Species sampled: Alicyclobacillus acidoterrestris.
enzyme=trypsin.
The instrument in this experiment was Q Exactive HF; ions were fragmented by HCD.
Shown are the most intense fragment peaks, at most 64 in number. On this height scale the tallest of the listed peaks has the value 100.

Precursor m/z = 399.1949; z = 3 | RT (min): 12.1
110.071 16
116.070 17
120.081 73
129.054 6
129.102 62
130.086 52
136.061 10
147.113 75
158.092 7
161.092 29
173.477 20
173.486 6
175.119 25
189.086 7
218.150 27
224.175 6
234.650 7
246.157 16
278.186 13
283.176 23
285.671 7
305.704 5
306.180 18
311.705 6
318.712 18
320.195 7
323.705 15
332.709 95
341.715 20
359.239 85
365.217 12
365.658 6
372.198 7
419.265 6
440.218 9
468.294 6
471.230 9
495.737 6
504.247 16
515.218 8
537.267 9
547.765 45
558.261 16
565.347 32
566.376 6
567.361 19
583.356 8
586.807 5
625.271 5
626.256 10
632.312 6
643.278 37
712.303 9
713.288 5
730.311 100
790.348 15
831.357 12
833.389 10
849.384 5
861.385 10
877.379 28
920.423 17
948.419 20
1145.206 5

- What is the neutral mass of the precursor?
  Applying (m/z − 1.00728) × 3 yields 1194.563 Da.

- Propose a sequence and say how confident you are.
  TSQRADGDFAK
Confidence: confident, 99%

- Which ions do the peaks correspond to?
  120.081 F immonium, 129.102 y1-H2O, 130.086 y1-NH3, 147.113 y1, 161.092 a2, 189.086 b2, 218.150 y2, 365.217 y3, 372.198 internal-SQR, 440.218 y8++, 471.230 internal-QRAD, 495.737 y9-NH3++, 504.247 y9++, 537.267 y5, 547.765 y10++, 831.357 b8

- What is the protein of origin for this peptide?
  GTP pyrophosphokinase (K1I37_16015, T0CIY6), residues 348 to 358.

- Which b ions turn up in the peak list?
  b2 and b8.